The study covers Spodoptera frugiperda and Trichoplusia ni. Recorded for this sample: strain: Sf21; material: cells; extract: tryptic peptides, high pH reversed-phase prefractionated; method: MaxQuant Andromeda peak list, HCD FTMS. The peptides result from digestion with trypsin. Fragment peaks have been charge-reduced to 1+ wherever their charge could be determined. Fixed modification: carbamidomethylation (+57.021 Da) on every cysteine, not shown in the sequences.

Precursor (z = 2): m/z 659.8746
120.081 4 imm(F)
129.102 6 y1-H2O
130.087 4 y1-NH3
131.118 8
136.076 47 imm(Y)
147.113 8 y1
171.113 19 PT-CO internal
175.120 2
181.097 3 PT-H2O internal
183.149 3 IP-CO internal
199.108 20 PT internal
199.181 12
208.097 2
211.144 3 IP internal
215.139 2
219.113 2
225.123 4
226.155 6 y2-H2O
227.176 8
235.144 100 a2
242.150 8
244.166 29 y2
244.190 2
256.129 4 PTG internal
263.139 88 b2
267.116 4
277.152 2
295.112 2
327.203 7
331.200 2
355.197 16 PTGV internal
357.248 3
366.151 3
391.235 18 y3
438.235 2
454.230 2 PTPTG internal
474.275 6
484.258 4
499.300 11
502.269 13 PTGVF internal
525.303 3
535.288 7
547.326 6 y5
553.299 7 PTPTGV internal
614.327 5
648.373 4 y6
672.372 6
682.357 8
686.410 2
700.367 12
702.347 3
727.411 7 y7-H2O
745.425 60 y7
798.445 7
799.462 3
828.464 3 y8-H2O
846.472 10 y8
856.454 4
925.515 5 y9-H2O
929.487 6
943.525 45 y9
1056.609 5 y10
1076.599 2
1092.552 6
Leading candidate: YVIPTPTGVFPK
Estimated confidence: secure, 99%
PTMs: none; Elemental formula: C65H99N13O16; Residues whose order the peaks leave open: Y1-V2, G8-V9